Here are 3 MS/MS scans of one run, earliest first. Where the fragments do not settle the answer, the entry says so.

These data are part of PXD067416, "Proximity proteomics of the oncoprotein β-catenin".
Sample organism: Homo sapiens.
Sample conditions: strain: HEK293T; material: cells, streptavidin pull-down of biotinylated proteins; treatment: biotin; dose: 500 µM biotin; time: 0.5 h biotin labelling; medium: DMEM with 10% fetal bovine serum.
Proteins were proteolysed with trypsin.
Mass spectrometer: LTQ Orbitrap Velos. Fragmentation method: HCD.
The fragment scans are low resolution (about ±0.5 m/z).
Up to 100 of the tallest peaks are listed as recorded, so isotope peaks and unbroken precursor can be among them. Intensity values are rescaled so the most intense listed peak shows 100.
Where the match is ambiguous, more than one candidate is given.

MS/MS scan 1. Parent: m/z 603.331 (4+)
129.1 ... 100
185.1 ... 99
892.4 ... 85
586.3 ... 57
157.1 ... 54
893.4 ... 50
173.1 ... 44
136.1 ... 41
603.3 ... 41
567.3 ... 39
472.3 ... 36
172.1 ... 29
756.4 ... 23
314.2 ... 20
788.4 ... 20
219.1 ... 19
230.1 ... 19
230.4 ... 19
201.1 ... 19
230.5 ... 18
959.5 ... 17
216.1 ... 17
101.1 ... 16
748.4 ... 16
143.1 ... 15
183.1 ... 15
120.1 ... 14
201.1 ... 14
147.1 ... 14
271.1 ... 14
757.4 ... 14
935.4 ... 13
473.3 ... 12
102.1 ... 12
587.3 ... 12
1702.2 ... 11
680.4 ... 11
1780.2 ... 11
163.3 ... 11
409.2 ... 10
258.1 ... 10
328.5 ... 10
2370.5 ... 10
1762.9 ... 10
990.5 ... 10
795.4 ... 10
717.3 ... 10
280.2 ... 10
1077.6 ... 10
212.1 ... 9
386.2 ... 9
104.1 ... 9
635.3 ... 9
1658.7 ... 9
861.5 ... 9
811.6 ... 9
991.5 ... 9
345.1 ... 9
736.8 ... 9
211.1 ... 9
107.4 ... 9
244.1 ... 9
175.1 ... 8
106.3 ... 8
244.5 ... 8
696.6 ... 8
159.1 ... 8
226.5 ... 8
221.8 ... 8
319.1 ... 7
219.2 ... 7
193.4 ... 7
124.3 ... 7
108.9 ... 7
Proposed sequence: TKPIVKPQTSPEYGQGINPISR
Est. probability: 90%
Measured neutral mass: 2409.295 Da | Stretches of unproven order: T1-K2, P3-Q8, T9-Q15, G16-I17, P19-I20
Ions assigned: 136.1 -> Y immonium | 157.1 -> y1-H2O | 175.1 -> y1 | 212.1 -> b2-H2O | 230.1 -> b2 | 244.1 -> y2-H2O | 472.3 -> y4 | 473.3 -> y4 isotope | 586.3 -> y5 | 587.3 -> y5 isotope | 717.3 -> b20^3 | 756.4 -> y7 | 757.4 -> y7 isotope | 892.4 -> b8 | 893.4 -> b8 isotope

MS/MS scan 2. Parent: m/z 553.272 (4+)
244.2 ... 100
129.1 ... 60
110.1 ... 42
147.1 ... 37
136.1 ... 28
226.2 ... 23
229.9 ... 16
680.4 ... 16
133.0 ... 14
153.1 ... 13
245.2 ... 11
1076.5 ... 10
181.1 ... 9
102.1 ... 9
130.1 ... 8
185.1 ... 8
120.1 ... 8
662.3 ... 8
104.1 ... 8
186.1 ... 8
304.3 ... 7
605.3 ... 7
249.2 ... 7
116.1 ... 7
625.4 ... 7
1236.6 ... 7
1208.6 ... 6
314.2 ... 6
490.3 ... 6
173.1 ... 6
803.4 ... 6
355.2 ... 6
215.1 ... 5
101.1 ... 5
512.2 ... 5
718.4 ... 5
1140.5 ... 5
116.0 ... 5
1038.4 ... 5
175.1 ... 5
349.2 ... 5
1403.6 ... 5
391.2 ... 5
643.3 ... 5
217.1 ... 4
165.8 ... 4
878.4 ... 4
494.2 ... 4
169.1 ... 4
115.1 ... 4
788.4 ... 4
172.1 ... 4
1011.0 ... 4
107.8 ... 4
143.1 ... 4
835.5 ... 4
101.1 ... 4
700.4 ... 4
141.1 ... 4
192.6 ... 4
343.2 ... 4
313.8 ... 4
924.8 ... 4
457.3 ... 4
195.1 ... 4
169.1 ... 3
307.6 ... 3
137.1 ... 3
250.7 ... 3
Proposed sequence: GWSVMYSIRDTHDTAPVFK
Est. probability: 90%
Measured neutral mass: 2209.059 Da | Stretches of unproven order: G1-W2, S3-S7, I8-D13, T14-A15, P16-F18
Ions assigned: 104.1 -> M immonium | 110.1 -> H immonium | 120.1 -> F immonium | 129.1 -> y1-H2O | 136.1 -> Y immonium | 147.1 -> y1 | 226.2 -> b2-H2O | 244.2 -> b2 | 490.3 -> y4 | 662.3 -> y6 | 700.4 -> y12^2

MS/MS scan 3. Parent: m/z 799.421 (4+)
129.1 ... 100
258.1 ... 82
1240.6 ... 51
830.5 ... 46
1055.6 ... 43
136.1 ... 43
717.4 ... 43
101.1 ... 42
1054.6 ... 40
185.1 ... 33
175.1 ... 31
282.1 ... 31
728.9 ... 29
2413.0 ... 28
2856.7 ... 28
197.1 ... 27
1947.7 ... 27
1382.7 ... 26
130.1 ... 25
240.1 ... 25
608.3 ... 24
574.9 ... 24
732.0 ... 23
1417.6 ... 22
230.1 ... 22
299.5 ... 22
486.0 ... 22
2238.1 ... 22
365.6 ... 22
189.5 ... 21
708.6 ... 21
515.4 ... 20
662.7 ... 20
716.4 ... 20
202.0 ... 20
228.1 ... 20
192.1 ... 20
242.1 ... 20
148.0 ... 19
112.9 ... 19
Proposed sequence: QQEEAEWESINVLLM[Oxidation]MHGLKPLSLVKR
Est. probability: 35%
Other possibilities: QQEEAEWESINVLLMM[Oxidation]HGLKPLSLVKR - 25%
Measured neutral mass: 3193.655 Da
Ions assigned, assuming the first: 101.1 -> a1 | 129.1 -> b2^2 | 175.1 -> y1 | 202.0 -> y3^2 | 240.1 -> b2-NH3 | 258.1 -> y4^2 or b4^2 | 515.4 -> y4 | 1240.6 -> b21^2 or y21^2 | 1947.7 -> b16